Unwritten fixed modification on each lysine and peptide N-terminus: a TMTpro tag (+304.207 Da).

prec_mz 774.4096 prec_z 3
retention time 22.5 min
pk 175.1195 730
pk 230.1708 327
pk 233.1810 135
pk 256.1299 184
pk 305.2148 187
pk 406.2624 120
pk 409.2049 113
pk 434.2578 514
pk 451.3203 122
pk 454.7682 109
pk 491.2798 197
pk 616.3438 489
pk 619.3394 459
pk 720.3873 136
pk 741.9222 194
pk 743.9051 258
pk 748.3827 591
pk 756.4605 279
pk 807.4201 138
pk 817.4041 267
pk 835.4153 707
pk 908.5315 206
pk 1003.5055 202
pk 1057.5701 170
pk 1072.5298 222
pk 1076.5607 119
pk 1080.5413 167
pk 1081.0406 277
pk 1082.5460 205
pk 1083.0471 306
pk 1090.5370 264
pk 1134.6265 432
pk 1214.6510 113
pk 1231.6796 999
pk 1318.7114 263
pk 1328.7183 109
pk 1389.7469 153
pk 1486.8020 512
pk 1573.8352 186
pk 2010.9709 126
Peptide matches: {"EGQESPASPPEWKDR": "99%"}
Modified residues: only the fixed ones
Chemical formula: C89[13C]14H159N23[15N]4O33
Calculated mass: 2320.1945 Da
Precursor mass error: +5.4 ppm
Share of listed intensity explained: 78%
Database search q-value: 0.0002
Organism: Mus musculus
Observed mass: 2320.207 Da
Order not shown by the fragments: P10-E11, W12-D14
Marked peaks: 1231.6796 [y7], 175.1195 [y1], 835.4153 [b5], 748.3827 [b4], 434.2578 [b1], 1486.8020 [y10], 616.3438 [y7²⁺], 619.3394 [b3], 1134.6265 [y6], 817.4041 [b5-H2O], 1090.5370 [b8], 1318.7114 [y8], 743.9051 [y10²⁺], 1072.5298 [b8-H2O], 908.5315 [y4], 1003.5055 [b7], 491.2798 [b2], 305.2148 [tag ion], 1573.8352 [y11], 256.1299 [int(SPA)], 1057.5701 [int(PPEWKD)], 1389.7469 [y9], 807.4201 [a5], 720.3873 [a4], 406.2624 [a1], 1214.6510 [y7-NH3], 454.7682 [y4²⁺]

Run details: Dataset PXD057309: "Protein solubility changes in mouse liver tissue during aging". The sample derives from Mus musculus. Conditions of this sample: run type: fraction series; material: liver; fraction: 22. Digest: trypsin. The fragmentation method was HCD, and the measurements were made on Orbitrap Exploris 480.